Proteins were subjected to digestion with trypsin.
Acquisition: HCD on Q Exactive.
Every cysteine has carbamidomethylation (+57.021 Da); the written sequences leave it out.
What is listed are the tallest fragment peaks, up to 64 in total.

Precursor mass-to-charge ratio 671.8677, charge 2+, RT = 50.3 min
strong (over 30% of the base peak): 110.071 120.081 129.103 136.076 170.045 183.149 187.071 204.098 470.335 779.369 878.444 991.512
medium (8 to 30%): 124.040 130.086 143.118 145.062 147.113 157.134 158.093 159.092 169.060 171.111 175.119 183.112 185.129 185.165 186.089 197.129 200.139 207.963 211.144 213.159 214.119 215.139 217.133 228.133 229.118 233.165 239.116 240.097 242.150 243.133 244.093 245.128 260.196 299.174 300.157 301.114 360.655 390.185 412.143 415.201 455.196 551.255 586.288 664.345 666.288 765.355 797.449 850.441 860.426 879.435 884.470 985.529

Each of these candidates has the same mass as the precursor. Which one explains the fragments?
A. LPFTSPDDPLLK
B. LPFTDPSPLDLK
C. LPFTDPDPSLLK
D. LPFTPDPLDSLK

A
How many b and y ions match? 7 for A, 5 for B, 5 for C and 5 for D.

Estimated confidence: 99%
Ion assignments:
Imm-F	120.081
y1-H2O+	129.103
y1-NH3+	130.086
y1+	147.113
a2+	183.149
b2+	211.144
y2+	260.196
y4+	470.335
y7+	797.449
y8+	884.470
y9+	985.529